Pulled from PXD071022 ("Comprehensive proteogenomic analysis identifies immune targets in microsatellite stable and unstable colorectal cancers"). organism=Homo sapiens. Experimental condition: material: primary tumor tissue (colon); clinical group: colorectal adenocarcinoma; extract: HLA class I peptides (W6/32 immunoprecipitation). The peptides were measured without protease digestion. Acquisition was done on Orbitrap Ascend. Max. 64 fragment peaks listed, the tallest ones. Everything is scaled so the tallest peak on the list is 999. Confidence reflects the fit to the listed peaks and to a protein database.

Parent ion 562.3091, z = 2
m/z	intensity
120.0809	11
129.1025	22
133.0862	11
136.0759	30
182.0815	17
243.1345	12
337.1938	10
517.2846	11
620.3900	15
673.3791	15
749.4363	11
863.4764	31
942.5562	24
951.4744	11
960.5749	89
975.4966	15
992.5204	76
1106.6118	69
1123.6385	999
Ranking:
#1 KLQHLENEL 90%
Modifications: none
Formula: C49H82N14O16
Theoretical neutral mass: 1122.6033 Da
Precursor error: +0.3 ppm
Intensity explained: 11%
Bonds covered: 4 of 8
Protein: Alpha-1-antitrypsin (SERPINA1, P01009)
Location: 283-291
Neutral mass: 1122.604 Da
Stretches of unproven order: K1-L5
Peak labels:
243.1345: y2-H2O
620.3900: b5
749.4363: b6
863.4764: b7
975.4966: b8-NH3
992.5204: b8